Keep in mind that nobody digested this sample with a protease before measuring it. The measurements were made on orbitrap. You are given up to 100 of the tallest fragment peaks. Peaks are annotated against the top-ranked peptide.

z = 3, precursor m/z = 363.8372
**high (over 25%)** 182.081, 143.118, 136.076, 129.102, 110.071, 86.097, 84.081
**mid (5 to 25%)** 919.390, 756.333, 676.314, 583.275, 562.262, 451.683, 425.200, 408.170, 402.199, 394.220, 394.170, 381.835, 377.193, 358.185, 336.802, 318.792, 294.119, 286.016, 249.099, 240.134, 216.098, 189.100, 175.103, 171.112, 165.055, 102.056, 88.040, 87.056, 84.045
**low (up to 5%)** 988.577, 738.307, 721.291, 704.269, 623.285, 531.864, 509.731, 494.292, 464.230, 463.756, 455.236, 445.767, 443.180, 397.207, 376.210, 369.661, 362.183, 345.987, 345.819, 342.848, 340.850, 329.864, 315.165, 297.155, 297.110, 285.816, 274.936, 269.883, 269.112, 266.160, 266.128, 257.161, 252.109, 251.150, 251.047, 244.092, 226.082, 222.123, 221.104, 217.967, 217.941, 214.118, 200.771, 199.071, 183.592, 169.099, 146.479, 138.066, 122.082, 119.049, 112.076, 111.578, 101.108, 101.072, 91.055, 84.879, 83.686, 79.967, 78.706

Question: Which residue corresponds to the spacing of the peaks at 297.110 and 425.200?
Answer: The distance between the peaks is 128.090, which fits the residue mass of lysine (K), 128.095.

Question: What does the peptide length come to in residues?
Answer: 9 residues.

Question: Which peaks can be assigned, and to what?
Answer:
- y1 +Y, 182.081
- y2 +D, 297.110
- y3 +K, 425.200
- y4 +H, 562.262
- y5 +N, 676.314
- y7 +NE, 919.390
- y8^2 +V, 509.731
- b2 +AV, 171.112
- b7^2, 397.207
- y3-17, 408.170
- y6-18^2, 394.170
- y7-17^2, 451.683
- a2, 143.118
- a3, 257.161
- immonium E-18, 84.045
- immonium K-17, 84.081
- immonium N, 87.056
- immonium D, 88.040
- immonium K, 101.108
- immonium E, 102.056
- immonium H, 110.071
- immonium Y, 136.076

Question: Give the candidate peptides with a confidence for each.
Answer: AVNENHKDY - 0.99